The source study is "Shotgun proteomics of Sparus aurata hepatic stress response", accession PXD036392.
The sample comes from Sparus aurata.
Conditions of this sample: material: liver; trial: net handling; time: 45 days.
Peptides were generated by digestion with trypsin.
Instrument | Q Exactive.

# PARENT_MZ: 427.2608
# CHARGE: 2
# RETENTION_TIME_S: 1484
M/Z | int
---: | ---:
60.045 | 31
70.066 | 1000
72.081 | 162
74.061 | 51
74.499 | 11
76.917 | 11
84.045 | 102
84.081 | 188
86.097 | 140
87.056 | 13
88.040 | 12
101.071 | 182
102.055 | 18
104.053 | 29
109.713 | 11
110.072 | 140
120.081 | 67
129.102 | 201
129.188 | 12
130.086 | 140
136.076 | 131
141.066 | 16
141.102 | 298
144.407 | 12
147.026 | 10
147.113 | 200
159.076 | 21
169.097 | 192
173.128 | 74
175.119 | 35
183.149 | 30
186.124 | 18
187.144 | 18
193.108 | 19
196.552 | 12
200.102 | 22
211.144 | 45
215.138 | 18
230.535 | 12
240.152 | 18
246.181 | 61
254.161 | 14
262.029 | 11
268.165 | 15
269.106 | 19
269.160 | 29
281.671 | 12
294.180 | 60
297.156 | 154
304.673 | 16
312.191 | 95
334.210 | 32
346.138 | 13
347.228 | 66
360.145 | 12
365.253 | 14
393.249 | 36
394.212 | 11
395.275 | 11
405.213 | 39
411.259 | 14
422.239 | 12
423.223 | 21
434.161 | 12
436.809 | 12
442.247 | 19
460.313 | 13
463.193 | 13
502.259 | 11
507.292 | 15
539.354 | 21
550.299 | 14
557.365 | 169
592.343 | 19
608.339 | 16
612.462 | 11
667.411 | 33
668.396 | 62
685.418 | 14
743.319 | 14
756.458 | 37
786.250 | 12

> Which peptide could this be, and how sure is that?
PAQPLTVK (confidence 0.99)

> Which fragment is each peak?
70.066 is Imm-P; 141.102 is a2; 129.102 is y1-H2O; 147.113 is y1; 169.097 is b2; 84.081 is Imm-K-NH3; 101.071 is Imm-Q; 557.365 is y5; 72.081 is Imm-V; 297.156 is b3; 86.097 is Imm-L/I; 130.086 is y1-NH3; 84.045 is Imm-Q-NH3; 312.191 is int. PLT; 347.228 is y3; 668.396 is y6-NH3; 246.181 is y2; 294.180 is int. PLT-H2O; 74.061 is Imm-T; 211.144 is int. PL; 756.458 is y7; 667.411 is y6-H2O; 334.210 is y6-H2O^2+; 183.149 is int. PL-CO; 269.160 is a3; 200.102 is int. AQ; 539.354 is y5-H2O; 215.138 is int. LT; 187.144 is int. LT-CO; 608.339 is b6; 507.292 is b5; 411.259 is int. PLTV; 685.418 is y6; 460.313 is y4; 394.212 is b4

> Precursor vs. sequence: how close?
theoretical_mz=427.2607; error=+0.2 ppm.

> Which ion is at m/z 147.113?
For m/z 147.113, the assignment is y1: the last residue (K), charge 1+.

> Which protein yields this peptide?
Phosphatidylethanolamine binding protein 1 (pebp1, A0A671XG20), residues 21 to 28.